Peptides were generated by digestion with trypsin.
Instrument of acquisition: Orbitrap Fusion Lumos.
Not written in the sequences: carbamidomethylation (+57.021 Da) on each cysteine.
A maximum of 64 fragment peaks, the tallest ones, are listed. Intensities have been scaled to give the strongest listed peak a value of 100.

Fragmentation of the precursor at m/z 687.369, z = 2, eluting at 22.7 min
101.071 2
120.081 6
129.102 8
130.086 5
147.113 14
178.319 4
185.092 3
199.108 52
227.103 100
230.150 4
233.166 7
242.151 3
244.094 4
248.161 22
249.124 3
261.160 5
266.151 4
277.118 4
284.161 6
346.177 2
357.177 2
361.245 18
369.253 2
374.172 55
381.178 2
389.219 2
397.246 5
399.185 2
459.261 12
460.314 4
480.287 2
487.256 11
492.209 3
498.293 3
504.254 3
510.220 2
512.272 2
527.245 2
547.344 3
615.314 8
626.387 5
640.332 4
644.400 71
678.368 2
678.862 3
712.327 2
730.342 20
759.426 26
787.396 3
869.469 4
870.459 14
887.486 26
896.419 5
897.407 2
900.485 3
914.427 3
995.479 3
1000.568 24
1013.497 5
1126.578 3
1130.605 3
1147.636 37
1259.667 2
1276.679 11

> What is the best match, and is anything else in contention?
PEFLQDPSVLTK - high, 99%

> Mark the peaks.
m/z 147.113: y1
m/z 248.161: y2
m/z 361.245: y3
m/z 460.314: y4
m/z 547.344: y5
m/z 644.400: y6
m/z 759.426: y7
m/z 887.486: y8
m/z 1000.568: y9
m/z 1147.636: y10
m/z 1276.679: y11
m/z 227.103: b2
m/z 374.172: b3
m/z 487.256: b4
m/z 615.314: b5
m/z 730.342: b6
m/z 914.427: b8
m/z 1013.497: b9
m/z 1126.578: b10
m/z 129.102: y1-H2O
m/z 130.086: y1-NH3
m/z 230.150: y2-H2O
m/z 626.387: y6-H2O
m/z 869.469: y8-H2O
m/z 870.459: y8-NH3
m/z 1130.605: y10-NH3
m/z 712.327: b6-H2O
m/z 896.419: b8-H2O
m/z 897.407: b8-NH3
m/z 995.479: b9-H2O
m/z 199.108: a2
m/z 346.177: a3
m/z 459.261: a4
m/z 678.368: parent-H2O 2+
m/z 678.862: parent-NH3 2+
m/z 185.092: internal PS
m/z 233.166: internal FL-CO
m/z 242.151: internal LQ
m/z 244.094: internal QD
m/z 249.124: internal EF-CO
m/z 261.160: internal FL
m/z 266.151: internal PSV-H2O
m/z 277.118: internal EF
m/z 284.161: internal PSV
m/z 357.177: internal LQD
m/z 389.219: internal FLQ
m/z 397.246: internal PSVL
m/z 399.185: internal DPSV
m/z 498.293: internal PSVLT
m/z 101.071: immonium Q
m/z 120.081: immonium F

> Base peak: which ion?
The ion at m/z 227.103 is b2, corresponding to the first 2 residues (PE), charge 1+.

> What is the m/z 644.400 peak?
At m/z 644.400 the ion is y6, which denotes the last 6 residues (PSVLTK), charge 1+.

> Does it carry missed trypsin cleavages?
Zero missed sites.

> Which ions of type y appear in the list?
y1, y2, y3, y4, y5, y6, y7, y8, y9, y10 and y11.